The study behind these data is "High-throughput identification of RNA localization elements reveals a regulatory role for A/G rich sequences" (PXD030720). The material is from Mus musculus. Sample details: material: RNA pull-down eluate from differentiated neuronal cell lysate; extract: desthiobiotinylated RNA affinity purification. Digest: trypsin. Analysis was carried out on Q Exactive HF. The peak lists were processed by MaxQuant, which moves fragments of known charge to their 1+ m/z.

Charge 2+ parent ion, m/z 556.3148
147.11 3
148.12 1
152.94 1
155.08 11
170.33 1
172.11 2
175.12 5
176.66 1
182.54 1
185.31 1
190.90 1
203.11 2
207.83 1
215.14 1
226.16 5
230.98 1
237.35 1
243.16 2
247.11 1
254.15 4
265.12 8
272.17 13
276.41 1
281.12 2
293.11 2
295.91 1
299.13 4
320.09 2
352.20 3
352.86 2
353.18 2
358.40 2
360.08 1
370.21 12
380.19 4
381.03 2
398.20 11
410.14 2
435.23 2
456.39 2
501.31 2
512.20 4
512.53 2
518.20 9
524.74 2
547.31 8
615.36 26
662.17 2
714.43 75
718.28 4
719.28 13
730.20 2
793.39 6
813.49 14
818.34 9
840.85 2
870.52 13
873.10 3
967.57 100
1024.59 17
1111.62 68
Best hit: SGPGVVNTKPR (0.99)
Modified residues: none
Matched intensity: 78%
Cleavages seen: 9 of 10
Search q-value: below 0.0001
Protein: Microtubule-associated protein 1S (Map1s, Q8C052)
Matched peaks:
- 155.08: GP internal
- 175.12: y1
- 226.16: KP internal
- 254.15: PGV internal
- 272.17: y2
- 281.12: b4-H2O
- 299.13: b4
- 370.21: a5
- 380.19: b5-H2O
- 398.20: b5
- 501.31: y4
- 547.31: p-H2O^2
- 615.36: y5
- 714.43: y6
- 813.49: y7
- 870.52: y8
- 967.57: y9
- 1024.59: y10
- 1111.62: p